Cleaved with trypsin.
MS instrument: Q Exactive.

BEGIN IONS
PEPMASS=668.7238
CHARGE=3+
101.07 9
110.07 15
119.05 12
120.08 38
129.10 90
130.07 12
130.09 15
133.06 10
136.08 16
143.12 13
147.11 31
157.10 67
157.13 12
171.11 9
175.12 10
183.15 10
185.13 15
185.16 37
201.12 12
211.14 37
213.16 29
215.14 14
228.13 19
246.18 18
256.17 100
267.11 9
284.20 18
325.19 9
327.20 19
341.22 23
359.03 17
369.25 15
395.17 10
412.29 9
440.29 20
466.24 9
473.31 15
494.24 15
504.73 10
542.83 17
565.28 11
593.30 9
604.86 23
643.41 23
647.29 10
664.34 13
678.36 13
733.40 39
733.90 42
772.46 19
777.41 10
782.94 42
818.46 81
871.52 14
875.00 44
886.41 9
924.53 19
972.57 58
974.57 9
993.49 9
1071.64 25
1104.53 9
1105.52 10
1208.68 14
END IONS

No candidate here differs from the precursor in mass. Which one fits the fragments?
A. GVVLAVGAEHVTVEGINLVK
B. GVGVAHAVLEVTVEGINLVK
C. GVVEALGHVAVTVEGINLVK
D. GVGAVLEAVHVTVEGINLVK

A

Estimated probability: 0.99
Matched peaks: 147.11 [y1] | 246.18 [y2] | 473.31 [y4] | 643.41 [y6] | 772.46 [y7] | 871.52 [y8] | 972.57 [y9] | 1071.64 [y10] | 604.86 [y11 2+] | 733.40 [y14 2+] | 782.94 [y15 2+] | 818.46 [y16 2+] | 875.00 [y17 2+] | 924.53 [y18 2+] | 157.10 [b2] | 256.17 [b3] | 369.25 [b4] | 440.29 [b5] | 130.09 [y1-NH3] | 129.10 [a2] | 412.29 [a5] | 143.12 [AV-CO internal] | 157.13 [LA-CO internal] | 171.11 [AV internal] | 185.13 [LA internal] | 185.16 [VL-CO internal] | 201.12 [VT internal] | 213.16 [VL internal] | 228.13 [IN internal] | 267.11 [EH internal] | 284.20 [VLA internal] | 327.20 [NLV internal] | 341.22 [INL internal] | 395.17 [GAEH internal] | 110.07 [H immonium] | 733.90 [y14 2+ isotope]